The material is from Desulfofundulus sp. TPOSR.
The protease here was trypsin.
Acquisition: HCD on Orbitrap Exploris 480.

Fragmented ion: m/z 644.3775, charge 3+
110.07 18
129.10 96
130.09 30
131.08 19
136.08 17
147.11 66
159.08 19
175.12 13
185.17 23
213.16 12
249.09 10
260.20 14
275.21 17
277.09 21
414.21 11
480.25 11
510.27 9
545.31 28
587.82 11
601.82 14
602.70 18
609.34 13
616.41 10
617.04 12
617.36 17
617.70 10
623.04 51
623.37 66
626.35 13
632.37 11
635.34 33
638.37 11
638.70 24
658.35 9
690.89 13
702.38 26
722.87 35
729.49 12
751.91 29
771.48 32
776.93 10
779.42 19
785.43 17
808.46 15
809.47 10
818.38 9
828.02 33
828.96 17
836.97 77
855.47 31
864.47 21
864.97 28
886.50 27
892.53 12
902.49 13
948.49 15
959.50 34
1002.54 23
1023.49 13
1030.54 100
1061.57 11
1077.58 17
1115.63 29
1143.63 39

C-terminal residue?
K = lysine.

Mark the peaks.
y1 +K = 147.11, y2 +K = 275.21, y5 +EIV = 616.41, y6 +L = 729.49, y13^2+ = 771.48, y14^2+ +L = 828.02, y15^2+ +E = 892.53, b2 +M[Oxidation]E = 277.09, b10^2+ = 601.82, b11^2+ +L = 658.35, b12^2+ +E = 722.87, b13^2+ +I = 779.42, b14^2+ +V = 828.96, y1-18 = 129.10, y1-17 = 130.09, a2 = 249.09, p-64^3+ = 623.04, p-18^3+ = 638.37, p-17^3+ = 638.70, int(RQE) = 414.21, p-64^3+ iso1 = 623.37

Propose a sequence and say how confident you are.
M[Oxidation]ELSKRQEAILEIVKK [99%]

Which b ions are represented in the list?
b2, b10, b11, b12, b13 and b14.

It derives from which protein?
CBS domain-containing protein (GFC01_02855, A0A6N7IMK7, Desulfofundulus thermobenzoicus), residues 1 to 16; number of other genes with the same peptide: 1.

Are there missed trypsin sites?
The count is 3, after K5, R6 and K15.

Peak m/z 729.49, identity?
The peak at m/z 729.49 is assigned to y6, which represents the last 6 residues (LEIVKK), charge 1+.